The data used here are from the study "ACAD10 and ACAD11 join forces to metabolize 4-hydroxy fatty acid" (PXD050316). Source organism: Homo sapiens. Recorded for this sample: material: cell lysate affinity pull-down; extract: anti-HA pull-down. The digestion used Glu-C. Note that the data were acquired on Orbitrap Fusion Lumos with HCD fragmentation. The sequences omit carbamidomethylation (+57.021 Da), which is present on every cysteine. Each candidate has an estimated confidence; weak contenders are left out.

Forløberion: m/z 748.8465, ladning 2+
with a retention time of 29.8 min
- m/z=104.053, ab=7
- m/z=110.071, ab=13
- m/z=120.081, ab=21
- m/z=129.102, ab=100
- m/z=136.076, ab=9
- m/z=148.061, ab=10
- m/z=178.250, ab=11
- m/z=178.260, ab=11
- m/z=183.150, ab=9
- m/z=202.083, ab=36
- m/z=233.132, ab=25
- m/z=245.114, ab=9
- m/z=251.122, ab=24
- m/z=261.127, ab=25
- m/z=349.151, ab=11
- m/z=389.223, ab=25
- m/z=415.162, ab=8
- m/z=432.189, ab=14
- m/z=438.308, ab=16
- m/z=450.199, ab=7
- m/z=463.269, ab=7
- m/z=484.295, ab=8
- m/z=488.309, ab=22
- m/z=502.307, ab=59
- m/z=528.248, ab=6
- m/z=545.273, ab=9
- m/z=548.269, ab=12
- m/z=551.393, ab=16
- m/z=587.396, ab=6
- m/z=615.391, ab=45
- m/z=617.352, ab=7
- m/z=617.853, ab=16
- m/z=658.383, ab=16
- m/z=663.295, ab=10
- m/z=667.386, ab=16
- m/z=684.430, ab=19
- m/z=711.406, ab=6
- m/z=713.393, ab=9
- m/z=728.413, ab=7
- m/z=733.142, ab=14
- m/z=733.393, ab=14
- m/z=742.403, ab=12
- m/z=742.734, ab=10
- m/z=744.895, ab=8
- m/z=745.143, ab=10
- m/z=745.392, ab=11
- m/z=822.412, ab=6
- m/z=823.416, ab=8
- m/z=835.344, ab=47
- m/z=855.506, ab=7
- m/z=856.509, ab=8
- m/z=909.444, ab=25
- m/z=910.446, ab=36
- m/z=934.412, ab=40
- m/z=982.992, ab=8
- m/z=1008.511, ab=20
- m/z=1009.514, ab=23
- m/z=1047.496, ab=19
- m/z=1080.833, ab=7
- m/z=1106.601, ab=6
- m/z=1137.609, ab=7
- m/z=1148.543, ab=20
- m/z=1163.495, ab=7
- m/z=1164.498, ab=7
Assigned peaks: [(120.081, "immonium F"), (148.061, "y1"), (202.083, "b2"), (349.151, "b3"), (432.189, "b4-H2O"), (450.199, "b4"), (545.273, "b5-H2O"), (548.269, "y5"), (663.295, "y6"), (835.344, "y8"), (934.412, "y9"), (1047.496, "y10"), (1148.543, "y11")]
Plausible peptides: {"SNFTLVGDDGTNKE": "99%"}
PTMs: none | Cleavages seen: 8 of 13 | Order not shown by the fragments: S1-N2, G7-D8, G10-K13